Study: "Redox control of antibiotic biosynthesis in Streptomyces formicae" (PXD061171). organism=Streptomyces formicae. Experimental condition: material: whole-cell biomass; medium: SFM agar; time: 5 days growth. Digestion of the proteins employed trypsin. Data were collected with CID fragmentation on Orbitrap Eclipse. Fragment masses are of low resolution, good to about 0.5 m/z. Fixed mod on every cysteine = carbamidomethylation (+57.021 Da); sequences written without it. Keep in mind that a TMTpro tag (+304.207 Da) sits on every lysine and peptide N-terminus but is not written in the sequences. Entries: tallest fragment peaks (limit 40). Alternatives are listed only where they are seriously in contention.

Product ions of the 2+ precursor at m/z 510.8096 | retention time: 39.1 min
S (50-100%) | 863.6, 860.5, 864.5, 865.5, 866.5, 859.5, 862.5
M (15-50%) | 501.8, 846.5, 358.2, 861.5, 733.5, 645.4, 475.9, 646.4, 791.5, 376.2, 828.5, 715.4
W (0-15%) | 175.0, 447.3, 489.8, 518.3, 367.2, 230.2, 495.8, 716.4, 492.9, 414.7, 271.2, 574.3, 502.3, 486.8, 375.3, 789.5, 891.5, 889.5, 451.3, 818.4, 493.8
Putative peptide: AAAQSLR, probability 99%
Modifications: only the fixed ones | Monoisotopic mass: 1019.6048 Da | Explained intensity: 27% | Cleavages seen: 6 of 6 | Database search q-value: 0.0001 | From protein: ATP synthase subunit b (atpF, A0A291QGD3) | Organism: Streptomyces formicae
Explained peaks: 175.0 [y1], 271.2 [y2-NH3], 358.2 [y3-NH3], 375.3 [y3], 376.2 [b1], 447.3 [b2], 501.8 [parent-H2O 2+], 518.3 [b3], 574.3 [y5], 645.4 [y6], 715.4 [b5-H2O], 733.5 [b5], 818.4 [a6], 828.5 [b6-H2O], 846.5 [b6]